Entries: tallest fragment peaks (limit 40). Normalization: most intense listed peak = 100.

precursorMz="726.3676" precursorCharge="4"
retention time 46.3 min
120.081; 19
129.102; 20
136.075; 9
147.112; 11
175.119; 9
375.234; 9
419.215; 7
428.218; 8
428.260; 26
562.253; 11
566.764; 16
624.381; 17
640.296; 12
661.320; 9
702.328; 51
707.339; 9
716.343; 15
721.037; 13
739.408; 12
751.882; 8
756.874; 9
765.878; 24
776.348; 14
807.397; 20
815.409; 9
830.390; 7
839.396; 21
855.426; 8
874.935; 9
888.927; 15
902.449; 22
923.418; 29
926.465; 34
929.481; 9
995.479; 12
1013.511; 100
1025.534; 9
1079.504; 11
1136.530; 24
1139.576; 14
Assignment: RVATPVDW[Trp->Kynurenin]KDGDSVM[Oxidation]VLPTIPEEEAK (40%); else something unlisted (60%)
Fragment annotation: {"147.11": "y1+", "702.33": "y6+", "815.41": "y7+", "1013.51": "y9+", "428.26": "b4+", "624.38": "b6+", "739.41": "b7+", "929.48": "b8+", "716.34": "b13++", "765.88": "b14++", "839.40": "b15++", "888.93": "b16++", "129.10": "y1-H2O+", "120.08": "b2-NH3++", "707.34": "b13-H2O++", "756.87": "b14-H2O++", "830.39": "b15-H2O++"}

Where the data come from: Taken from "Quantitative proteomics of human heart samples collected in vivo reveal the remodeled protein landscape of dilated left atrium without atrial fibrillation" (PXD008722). Taxon: Homo sapiens. The proteins underwent trypsin digestion. MS/MS on Q Exactive, fragmentation by HCD.